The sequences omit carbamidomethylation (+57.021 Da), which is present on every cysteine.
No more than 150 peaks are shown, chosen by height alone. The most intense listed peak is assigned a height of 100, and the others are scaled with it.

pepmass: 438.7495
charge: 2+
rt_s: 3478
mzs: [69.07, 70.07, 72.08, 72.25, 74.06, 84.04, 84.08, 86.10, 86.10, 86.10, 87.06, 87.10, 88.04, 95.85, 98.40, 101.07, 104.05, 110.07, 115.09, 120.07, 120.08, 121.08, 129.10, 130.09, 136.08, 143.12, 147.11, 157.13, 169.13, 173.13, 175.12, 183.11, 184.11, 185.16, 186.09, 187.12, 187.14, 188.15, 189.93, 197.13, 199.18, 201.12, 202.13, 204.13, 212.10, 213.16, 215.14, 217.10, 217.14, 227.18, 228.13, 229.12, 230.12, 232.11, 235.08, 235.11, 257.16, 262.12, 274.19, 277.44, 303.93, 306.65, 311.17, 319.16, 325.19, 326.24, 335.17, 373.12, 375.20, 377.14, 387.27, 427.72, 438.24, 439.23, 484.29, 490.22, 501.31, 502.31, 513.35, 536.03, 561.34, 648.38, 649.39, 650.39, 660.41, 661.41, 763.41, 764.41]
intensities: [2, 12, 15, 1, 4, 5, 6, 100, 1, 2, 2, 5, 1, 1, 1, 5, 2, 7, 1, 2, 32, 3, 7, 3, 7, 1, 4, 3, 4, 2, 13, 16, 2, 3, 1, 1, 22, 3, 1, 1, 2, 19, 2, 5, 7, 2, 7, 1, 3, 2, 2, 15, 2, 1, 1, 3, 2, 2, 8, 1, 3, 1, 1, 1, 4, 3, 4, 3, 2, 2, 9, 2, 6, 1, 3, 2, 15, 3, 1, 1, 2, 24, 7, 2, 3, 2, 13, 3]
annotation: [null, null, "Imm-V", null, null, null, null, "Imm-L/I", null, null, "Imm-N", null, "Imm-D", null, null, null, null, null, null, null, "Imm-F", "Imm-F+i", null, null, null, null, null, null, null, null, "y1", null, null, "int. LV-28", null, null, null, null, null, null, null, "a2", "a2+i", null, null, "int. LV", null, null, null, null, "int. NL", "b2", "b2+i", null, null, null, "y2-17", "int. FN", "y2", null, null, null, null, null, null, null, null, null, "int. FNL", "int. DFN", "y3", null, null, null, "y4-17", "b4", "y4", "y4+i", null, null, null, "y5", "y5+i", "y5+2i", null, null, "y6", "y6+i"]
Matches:
- LDFNLVR 99%
Mods: none
Chemical formula: C40H65N11O11
Calculated mass: 875.4865 Da
Precursor mass error: -2.3 ppm
Explained intensity: 60%
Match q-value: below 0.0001
Residues the ladder does not order: none

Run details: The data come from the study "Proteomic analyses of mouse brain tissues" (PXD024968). The origin of the sample is Mus musculus. Proteins were digested with trypsin. MS instrument: Q Exactive HF | fragmentation: HCD.